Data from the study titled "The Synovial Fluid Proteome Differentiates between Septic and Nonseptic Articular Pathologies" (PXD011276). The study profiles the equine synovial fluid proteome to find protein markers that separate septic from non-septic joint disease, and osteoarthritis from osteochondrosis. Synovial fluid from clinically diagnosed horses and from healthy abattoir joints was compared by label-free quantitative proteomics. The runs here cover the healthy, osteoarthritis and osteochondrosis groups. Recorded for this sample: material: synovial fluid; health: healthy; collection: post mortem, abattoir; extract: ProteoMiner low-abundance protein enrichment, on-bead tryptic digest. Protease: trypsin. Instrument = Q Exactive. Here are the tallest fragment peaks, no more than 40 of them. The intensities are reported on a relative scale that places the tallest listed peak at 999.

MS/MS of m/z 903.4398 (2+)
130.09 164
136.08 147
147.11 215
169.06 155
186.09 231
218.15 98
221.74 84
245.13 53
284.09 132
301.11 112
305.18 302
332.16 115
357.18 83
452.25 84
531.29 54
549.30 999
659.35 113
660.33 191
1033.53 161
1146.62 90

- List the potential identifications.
  1) GQDGSSQIENIQPFSAK	almost certain, 99%

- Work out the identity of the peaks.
  130.09 -> y1-NH3, 147.11 -> y1, 169.06 -> b2-NH3, 186.09 -> b2, 218.15 -> y2, 245.13 -> PF internal, 284.09 -> b3-NH3, 301.11 -> b3, 305.18 -> y3, 332.16 -> PFS internal, 357.18 -> IEN internal, 452.25 -> y4, 531.29 -> y5-H2O, 549.30 -> y5, 659.35 -> y6-H2O, 660.33 -> y6-NH3, 1033.53 -> y9, 1146.62 -> y10